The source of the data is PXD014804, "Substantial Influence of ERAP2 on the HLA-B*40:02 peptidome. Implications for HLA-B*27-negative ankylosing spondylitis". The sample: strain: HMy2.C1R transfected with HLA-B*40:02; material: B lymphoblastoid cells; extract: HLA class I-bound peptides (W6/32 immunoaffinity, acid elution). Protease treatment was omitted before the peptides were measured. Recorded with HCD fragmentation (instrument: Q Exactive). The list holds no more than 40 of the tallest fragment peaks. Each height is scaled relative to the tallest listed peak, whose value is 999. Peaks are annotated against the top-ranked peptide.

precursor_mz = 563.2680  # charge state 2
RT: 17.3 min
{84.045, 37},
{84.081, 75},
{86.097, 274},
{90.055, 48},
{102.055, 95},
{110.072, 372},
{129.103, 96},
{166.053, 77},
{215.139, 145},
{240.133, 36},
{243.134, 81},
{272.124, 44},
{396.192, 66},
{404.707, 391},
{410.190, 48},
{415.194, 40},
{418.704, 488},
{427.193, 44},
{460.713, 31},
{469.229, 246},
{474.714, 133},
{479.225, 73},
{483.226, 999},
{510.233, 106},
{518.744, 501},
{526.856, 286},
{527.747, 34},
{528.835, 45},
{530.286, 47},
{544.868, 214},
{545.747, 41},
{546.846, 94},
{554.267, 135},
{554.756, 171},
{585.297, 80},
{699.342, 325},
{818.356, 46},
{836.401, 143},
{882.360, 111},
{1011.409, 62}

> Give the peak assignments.
y1 (90.055); y4 (427.193); b5 (585.297); b6 (699.342); b7 (836.401); b7(2+) (418.704); b8(2+) (483.226); b9(2+) (518.744); y3-H2O (272.124); b7-NH3(2+) (410.190); b8-NH3(2+) (474.714); b9-NH3(2+) (510.233); p-H2O(2+) (554.267); p-NH3(2+) (554.756); EI-CO internal (215.139); EI internal (243.134); immonium E-H2O (84.045); immonium L/I (86.097); immonium E (102.055); immonium H (110.072)

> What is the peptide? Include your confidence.
REIGENHEAA
Conf.: very high

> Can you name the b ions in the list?
b5, b6, b7, b8 and b9.

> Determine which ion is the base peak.
At m/z 483.226: b8(2+), corresponding to the first 8 residues (REIGENHE), charge 2+.